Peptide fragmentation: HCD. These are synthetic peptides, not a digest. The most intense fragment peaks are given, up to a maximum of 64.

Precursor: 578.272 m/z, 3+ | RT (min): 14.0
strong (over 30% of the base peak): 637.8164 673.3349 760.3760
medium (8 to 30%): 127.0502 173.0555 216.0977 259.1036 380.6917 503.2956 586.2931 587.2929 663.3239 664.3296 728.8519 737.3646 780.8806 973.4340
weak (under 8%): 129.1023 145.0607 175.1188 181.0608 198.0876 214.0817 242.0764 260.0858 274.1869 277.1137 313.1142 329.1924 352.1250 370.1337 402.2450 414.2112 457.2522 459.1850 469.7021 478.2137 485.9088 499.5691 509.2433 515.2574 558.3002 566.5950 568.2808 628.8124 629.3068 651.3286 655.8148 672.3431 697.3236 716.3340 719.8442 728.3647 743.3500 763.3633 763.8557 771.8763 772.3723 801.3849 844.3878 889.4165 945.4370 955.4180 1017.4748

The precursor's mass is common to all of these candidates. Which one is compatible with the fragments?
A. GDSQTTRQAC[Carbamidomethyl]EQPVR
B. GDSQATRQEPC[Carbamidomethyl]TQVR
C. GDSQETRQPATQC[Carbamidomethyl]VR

Choice B (GDSQATRQEPC[Carbamidomethyl]TQVR). b and y ions with a match: 8 for A, 21 for B and 9 for C.

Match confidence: almost certain, 99%
Peak labels: 175.1188 [y_1 +R] | 274.1869 [y_2 +V] | 402.2450 [y_3 +Q] | 503.2956 [y_4 +T] | 663.3239 [y_5 +C[Carbamidomethyl]] | 760.3760 [y_6 +P] | 380.6917 [y_6 2+] | 889.4165 [y_7 +E] | 1017.4748 [y_8 +Q] | 509.2433 [y_8 2+] | 587.2929 [y_9 2+ +R] | 637.8164 [y_10 2+ +T] | 673.3349 [y_11 2+ +A] | 737.3646 [y_12 2+ +Q] | 780.8806 [y_13 2+ +S] | 173.0555 [b_2 +GD] | 260.0858 [b_3 +S] | 459.1850 [b_5 +QA] | 716.3340 [b_7 +TR] | 844.3878 [b_8 +Q] | 973.4340 [b_9 +E] | 743.3500 [y_6-NH3] | 628.8124 [y_10-H2O 2+] | 629.3068 [y_10-NH3 2+] | 664.3296 [y_11-H2O 2+] | 728.3647 [y_12-H2O 2+] | 728.8519 [y_12-NH3 2+] | 771.8763 [y_13-H2O 2+] | 772.3723 [y_13-NH3 2+] | 242.0764 [b_3-H2O] | 370.1337 [b_4-H2O] | 955.4180 [b_9-H2O] | 478.2137 [b_9-H2O 2+] | 145.0607 [a_2] | 945.4370 [a_9] | 198.0876 [internal SQ-H2O] | 216.0977 [internal SQ] | 329.1924 [internal ATR] | 414.2112 [internal RQE] | 457.2522 [internal QATR] | 515.2574 [internal TRQE]